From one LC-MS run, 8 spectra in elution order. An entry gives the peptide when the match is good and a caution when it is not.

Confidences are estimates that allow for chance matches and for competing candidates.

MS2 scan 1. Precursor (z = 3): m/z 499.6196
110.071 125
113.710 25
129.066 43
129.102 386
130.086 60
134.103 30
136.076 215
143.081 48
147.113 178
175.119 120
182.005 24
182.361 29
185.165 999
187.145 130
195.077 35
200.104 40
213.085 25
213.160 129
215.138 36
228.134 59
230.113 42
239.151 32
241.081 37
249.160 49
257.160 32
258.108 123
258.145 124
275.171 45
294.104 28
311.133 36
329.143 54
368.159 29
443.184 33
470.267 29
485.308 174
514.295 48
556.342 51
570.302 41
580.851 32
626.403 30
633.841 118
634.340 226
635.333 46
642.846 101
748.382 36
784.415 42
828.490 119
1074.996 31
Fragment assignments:
a(2)	185.17
y(1)-18	129.10
y(12)-17^2	634.34
y(1)	147.11
y(4)	485.31
b(2)	213.16
y(2)-17	258.15
internal QE	258.11
y(8)	828.49
y(12)-18^2	633.84
y(12)^2	642.85
y(1)-17	130.09
internal VQ	228.13
internal QEA	329.14
y(5)	556.34
y(10)^2	514.30
y(2)	275.17
internal QE-28	230.11
y(11)-17^2	570.30
internal AQ	200.10
internal QEA-18	311.13
y(2)-18	257.16
b(4)	470.27
Top candidate: LVQEAQGSKAPIQK - highly likely
Formula: C65H113N19O21 | Cleavages seen: 7 of 13 | Order not shown by the fragments: L1-V2, Q3-E4, A5-Q6, G7-K9, P11-I12

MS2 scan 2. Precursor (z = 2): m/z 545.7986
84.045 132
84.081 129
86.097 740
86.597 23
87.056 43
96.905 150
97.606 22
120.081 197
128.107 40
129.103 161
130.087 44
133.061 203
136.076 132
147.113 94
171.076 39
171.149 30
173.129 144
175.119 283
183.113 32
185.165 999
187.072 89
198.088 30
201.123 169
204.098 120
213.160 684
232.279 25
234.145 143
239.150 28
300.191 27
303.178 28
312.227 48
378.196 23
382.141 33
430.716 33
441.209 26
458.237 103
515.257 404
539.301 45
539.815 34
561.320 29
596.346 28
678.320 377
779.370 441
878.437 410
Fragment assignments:
a(2)	185.17
L/I immonium	86.10
b(2)	213.16
y(7)	779.37
y(8)	878.44
y(5)	515.26
y(6)	678.32
y(1)	175.12
internal VT	201.12
internal VT-28	173.13
Y immonium	136.08
y(4)	458.24
internal AD	187.07
b(3)	312.23
y(8)-18^2	430.72
internal VT-18	183.11
internal VVT	300.19
y(4)-17	441.21
Top candidate: LVVTYGPADR - highly likely
Formula: C49H79N13O15 | Cleavages seen: 6 of 9 | Order not shown by the fragments: L1-V2, P7-D9

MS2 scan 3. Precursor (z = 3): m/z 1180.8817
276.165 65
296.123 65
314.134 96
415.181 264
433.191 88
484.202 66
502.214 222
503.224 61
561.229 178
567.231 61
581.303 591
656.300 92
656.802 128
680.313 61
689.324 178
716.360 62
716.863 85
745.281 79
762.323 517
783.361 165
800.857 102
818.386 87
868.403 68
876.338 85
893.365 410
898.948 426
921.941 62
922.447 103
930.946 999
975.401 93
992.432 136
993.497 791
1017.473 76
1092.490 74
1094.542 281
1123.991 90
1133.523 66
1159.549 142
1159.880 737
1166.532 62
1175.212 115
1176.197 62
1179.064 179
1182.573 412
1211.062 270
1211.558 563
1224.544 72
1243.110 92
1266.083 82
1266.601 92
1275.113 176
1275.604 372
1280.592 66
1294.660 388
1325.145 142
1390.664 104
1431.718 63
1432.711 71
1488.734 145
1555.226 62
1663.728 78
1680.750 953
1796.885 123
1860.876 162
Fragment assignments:
y(17)^2	930.95
b(15)	1680.75
y(9)	993.50
y(5)	581.30
y(22)^2 M+1	1211.56
b(7)	762.32
y(17)-64^2	898.95
b(8)	893.37
y(12)	1294.66
y(23)^2 M+1	1275.60
y(10)	1094.54
y(22)^2	1211.06
b(4)-18	415.18
b(5)-18	502.21
y(22)-64^2	1179.06
internal PYQGD	561.23
y(23)^2	1275.11
y(7)	783.36
y(17)	1860.88
y(14)	1488.73
prec-64^3	1159.55
b(9)	992.43
y(17)-64	1796.89
prec-17^3	1175.21
y(17)-18^2 M+1	922.45
b(3)-18	314.13
b(9)-17	975.40
y(23)-64^2	1243.11
y(23)-17^2	1266.60
b(20)^2	1123.99
b(4)	433.19
y(15)^2	818.39
b(8)-17	876.34
y(13)^2 M+1	716.86
b(15)-17	1663.73
y(13) M+1	1432.71
y(2)	276.17
y(13)	1431.72
y(17)-18^2	921.94
y(13)^2	716.36
internal PQM[Oxidation]GH	567.23
internal PQM[Oxidation]GHL	680.31
Top candidate: [Acetyl]-TTSTSNQMVKPYQGDPQM[Oxidation]GHLSTPISDSAFTR - highly likely
Formula: C149H234N42O54S2 | Cleavages seen: 15 of 31 | Order not shown by the fragments: T1-T4, S5-Q7, P11-D15, P16-Q17, L21-S22, P24-I25, S26-D27, S28-F30, T31-R32

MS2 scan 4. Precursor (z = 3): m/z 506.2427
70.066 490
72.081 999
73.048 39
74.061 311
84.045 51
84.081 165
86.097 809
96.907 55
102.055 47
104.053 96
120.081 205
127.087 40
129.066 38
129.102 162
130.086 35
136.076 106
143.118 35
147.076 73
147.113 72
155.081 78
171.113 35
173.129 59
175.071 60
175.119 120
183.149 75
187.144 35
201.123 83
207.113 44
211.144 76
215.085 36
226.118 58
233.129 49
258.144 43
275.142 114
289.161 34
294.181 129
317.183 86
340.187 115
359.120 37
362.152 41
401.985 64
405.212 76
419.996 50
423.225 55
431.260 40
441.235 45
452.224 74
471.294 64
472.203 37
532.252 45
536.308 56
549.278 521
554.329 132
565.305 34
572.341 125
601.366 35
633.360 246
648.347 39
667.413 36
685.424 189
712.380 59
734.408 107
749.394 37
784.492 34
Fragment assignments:
V immonium	72.08
L/I immonium	86.10
y(4)	549.28
P immonium	70.07
T immonium	74.06
F immonium	120.08
y(1)	175.12
y(4)^2	275.14
Y immonium	136.08
M immonium	104.05
internal SI	201.12
y(3)	452.22
a(2)	147.08
b(2)	175.07
internal SI-28	173.13
y(4)-17	532.25
y(5)	648.35
b(5)-18	472.20
b(4)-18	359.12
y(6)	749.39
y(2)	289.16
Top candidate: SSDSIFMTVPYNR - almost certain
Formula: C66H101N17O22S | Cleavages seen: 7 of 12 | Order not shown by the fragments: D3-M7
Likely interfering peptide: KGTAITLVTPLEFK/3 at m/z 506.64, with y(1) 147.11, y(2) 294.18, y(3) 423.23, b(5) 471.29, y(4) 536.31, b(6) 572.34, y(5) 633.36, b(7) 685.42, y(6) 734.41, b(8) 784.49

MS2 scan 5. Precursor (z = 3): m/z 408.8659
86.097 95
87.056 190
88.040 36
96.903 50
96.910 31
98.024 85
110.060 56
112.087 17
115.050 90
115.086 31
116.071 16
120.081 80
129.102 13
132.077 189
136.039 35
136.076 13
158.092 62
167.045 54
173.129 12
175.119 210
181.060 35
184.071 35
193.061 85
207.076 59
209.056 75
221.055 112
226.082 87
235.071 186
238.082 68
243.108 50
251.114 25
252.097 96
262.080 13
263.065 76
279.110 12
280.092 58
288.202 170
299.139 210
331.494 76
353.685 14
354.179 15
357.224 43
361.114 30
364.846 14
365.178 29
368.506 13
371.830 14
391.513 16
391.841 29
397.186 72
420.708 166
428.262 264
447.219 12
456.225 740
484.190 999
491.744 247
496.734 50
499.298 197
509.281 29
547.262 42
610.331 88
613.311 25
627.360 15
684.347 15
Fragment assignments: no assignments
Top candidate: no reliable match

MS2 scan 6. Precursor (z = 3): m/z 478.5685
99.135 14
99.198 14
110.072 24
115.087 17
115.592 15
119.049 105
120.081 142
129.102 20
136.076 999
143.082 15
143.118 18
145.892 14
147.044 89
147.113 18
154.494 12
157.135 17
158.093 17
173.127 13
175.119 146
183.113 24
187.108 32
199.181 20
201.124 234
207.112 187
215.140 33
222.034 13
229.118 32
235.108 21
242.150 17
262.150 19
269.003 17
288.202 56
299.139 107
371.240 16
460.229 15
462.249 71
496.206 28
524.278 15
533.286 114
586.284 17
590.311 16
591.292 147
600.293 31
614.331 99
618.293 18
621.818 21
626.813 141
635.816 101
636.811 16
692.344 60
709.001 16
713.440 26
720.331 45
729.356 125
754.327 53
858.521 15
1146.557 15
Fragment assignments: no assignments
Top candidate: unidentified

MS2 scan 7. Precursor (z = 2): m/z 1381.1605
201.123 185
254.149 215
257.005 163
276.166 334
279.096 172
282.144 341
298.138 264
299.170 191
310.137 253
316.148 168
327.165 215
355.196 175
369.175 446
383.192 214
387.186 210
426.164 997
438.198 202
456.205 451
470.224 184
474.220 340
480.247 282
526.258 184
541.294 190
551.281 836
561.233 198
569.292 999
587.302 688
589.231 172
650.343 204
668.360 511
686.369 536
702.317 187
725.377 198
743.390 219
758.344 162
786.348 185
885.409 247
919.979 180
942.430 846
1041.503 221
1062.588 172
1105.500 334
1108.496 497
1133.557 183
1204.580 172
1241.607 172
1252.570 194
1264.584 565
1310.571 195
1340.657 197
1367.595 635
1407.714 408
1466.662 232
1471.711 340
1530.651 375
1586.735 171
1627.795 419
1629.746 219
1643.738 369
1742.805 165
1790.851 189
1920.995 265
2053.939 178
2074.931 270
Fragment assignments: no assignments
Top candidate: no reliable match

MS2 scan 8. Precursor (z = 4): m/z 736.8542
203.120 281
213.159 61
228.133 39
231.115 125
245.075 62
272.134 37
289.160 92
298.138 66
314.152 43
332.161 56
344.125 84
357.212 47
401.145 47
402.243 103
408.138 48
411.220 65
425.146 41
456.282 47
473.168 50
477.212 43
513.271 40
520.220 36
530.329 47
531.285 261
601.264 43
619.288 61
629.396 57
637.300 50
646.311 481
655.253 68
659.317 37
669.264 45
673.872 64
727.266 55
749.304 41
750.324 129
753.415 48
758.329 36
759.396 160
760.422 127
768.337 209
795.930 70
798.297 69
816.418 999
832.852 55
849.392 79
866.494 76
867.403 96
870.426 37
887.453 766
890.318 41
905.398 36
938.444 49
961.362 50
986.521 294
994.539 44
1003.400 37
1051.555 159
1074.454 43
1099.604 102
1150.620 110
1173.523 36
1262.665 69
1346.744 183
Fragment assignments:
y(7)	816.42
y(8)	887.45
y(5)	646.31
y(9)	986.52
a(2)	203.12
y(4)	531.29
b(6)	768.34
y(6)	759.40
b(6)-18	750.32
b(2)	231.12
y(3)	402.24
y(10)	1099.60
b(7)	867.40
y(2)	289.16
internal PMD	344.13
b(7)-18	849.39
y(11)	1262.67
b(5)	655.25
internal DE	245.08
internal LV	213.16
b(3)	332.16
internal PMDE	473.17
b(8)	938.44
internal DEY	408.14
internal GPMD	401.15
b(3)-18	314.15
b(4)-18	477.21
internal TYC[Carbamidomethyl]	425.15
y(4)-18	513.27
internal IN	228.13
y(2)-17	272.13
y(8)-17	870.43
Top candidate: MVTYC[Carbamidomethyl]LVAGGTGPMDEYLVAGIDEINR - almost certain
Formula: C127H202N32O42S3 | Cleavages seen: 16 of 26 | Order not shown by the fragments: M1-V2, Y4-C5, G9-E16, N26-R27

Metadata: Organism(s): Phormidium sp. OSCR. Stable isotope probing with 13C-bicarbonate combined with metaproteomics was used to follow carbon transfer from the cyanobacterium Candidatus Phormidium alkaliphilum to heterotrophic members of an alkaliphilic soda-lake consortium. Cultures from a stirred photobioreactor received 2% 13C bicarbonate under a 16:8 h light:dark cycle. Samples were taken initially and at the end of each day and night over two days. Cell pellets lysed in SDT buffer with bead beating and heating; FASP tryptic digestion; nanoLC on 50 cm PepMap C18 column, 260 min gradient, Q Exactive Plus Orbitrap; 13C/12C of peptides by Calis-p. Sample conditions: material: cell pellet; treatment: 13C-bicarbonate (2% 13C); setting: stirred photobioreactor, 16:8 h light:dark. Proteolysis was carried out with trypsin. The technique used to fragment the peptides was HCD.